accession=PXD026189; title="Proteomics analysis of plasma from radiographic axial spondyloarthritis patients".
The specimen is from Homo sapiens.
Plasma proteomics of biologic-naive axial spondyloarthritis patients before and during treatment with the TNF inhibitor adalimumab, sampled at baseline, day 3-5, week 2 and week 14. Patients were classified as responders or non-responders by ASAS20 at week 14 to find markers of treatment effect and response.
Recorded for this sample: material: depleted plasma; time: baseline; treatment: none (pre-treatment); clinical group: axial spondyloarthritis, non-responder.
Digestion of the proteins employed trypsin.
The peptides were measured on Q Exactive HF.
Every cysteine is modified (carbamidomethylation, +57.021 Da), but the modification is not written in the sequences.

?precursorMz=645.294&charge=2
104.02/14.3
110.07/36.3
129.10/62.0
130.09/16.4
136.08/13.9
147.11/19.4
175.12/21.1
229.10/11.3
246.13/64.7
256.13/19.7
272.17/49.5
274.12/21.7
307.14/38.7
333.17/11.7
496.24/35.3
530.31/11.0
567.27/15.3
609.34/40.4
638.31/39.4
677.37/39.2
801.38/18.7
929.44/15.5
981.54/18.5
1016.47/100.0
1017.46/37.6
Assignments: y3 +GKE at 333.17; y4 +Y at 496.24; y5 +A at 567.27; y6 +A at 638.31; y7 +Y at 801.38; y8 +Q at 929.44; y9 +S at 1016.47; b2 +IC at 274.12; a2 at 246.13; imm Y at 136.08
Peptide candidates:
#1 ICSQYAAYGKE, 99%
Modifications: only the fixed ones
Calculated mass: 1288.5758 Da
Explained intensity: 44%
Cleavages seen: 7 of 10
Species: Bos taurus
Neutral mass: 1288.573 Da
Specificity: one end was not made by the enzyme
Order not shown by the fragments: I1-C2, G9-E11